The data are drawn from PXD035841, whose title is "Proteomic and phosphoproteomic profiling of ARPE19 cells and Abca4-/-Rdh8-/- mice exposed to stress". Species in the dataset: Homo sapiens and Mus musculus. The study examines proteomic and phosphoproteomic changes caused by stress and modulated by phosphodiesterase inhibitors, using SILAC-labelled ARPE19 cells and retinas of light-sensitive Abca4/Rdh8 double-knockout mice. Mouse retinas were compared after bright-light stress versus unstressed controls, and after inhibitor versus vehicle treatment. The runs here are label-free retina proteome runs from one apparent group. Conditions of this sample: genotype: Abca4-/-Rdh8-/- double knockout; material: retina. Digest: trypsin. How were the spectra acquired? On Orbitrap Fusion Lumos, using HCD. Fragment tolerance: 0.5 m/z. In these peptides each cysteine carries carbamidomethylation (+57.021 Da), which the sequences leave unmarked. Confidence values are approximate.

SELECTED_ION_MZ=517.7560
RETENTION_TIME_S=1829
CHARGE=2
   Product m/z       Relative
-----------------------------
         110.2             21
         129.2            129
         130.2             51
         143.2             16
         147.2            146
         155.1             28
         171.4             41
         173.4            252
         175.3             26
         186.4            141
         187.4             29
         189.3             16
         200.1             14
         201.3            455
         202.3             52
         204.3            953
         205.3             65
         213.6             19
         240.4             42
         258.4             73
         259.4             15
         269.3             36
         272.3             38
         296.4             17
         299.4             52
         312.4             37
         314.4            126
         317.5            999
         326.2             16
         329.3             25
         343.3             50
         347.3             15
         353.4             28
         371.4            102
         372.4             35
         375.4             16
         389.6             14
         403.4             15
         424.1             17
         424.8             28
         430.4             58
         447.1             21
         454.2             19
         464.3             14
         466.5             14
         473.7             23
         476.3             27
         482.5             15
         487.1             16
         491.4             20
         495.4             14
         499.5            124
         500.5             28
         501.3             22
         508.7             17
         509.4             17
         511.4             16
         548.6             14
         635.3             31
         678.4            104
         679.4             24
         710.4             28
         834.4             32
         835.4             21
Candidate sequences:
#1 AEGVSDTVEK, secure
Elemental formula: C42H71N11O19; Monoisotopic mass: 1033.4928 Da; Error: +4.5 ppm; Bonds covered: 4 of 9; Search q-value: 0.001; From protein: Nuclear protein MDM1 (Mdm1, Q9D067); Residues: 129-138; Precursor neutral mass: 1033.497 Da
Matched peaks:
129.2: y1-H2O
147.2: y1
173.4: a2
201.3: b2
329.3: a4
476.3: y4
678.4: y6
679.4: y6 M+1
834.4: y8
835.4: y8 M+1